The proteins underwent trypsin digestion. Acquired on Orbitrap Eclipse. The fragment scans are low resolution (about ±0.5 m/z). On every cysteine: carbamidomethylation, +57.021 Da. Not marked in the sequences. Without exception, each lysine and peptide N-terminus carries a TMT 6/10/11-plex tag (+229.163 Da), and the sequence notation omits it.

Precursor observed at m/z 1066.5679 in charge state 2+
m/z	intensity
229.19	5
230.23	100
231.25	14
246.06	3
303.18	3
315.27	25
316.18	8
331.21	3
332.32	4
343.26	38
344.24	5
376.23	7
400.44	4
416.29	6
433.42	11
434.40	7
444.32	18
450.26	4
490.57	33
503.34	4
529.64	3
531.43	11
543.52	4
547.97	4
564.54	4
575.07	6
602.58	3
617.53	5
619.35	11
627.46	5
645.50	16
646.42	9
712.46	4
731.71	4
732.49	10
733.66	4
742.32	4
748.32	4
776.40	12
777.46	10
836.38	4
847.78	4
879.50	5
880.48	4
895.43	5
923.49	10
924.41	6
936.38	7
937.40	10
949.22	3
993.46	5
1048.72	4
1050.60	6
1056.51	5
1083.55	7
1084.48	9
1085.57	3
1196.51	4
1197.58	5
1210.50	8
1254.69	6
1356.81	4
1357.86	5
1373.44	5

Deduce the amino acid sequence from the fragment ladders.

The precursor ion at m/z 1066.5679 carries charge 2+, so its neutral mass is 2131.121 Da.

y series, C-terminal end first, starting from the mass of water plus a proton (19.018):
y1 376.23: +357.21 = K(+229.16)
y2 433.42: +57.19 = G
y3 490.57: +57.15 = G
y4 619.35: +128.78 = E
y5 732.49: +113.14 = L/I
y6 879.50: +147.01 = F
y? 1356.81: +477.31 = a stretch of undetermined residues
Delta (MH+ - last y): 775.32 = a stretch of undetermined residues

b series, read from the N-terminus, beginning at a proton (1.007):
b1 343.26: +342.25 = L/I with the terminal +229.16
b2 444.32: +101.06 = T
b3 531.43: +87.11 = S
b4 645.50: +114.07 = N
b5 776.40: +130.90 = M
b6 923.49: +147.09 = F
b7 1083.55: +160.06 = C(+57.02)
b8 1196.51: +112.96 = L/I

Given the precursor mass, the b ion at 1196.51 and the y ion at 879.50 break bonds that are 57.13 apart: G

Match: ITSNMFCLGFLEGGK, calculated mass 2131.121 Da. The mass differences alone cannot distinguish L from I.

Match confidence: firm, 99%
Ion assignments: b1 (343.26), y3 (490.57), a1 (315.27), b2 (444.32), b4 (645.50), b5 (776.40), b3 (531.43), y4 (619.35), y2 (433.42), y5 (732.49), b6 (923.49), b4 13C (646.42), b7 (1083.55), y1 (376.23), b6 13C (924.41), y6 (879.50), a4 (617.53), b4-H2O (627.46), a3 (503.34), y5 13C (733.66), y10 (1356.81), b8 (1196.51)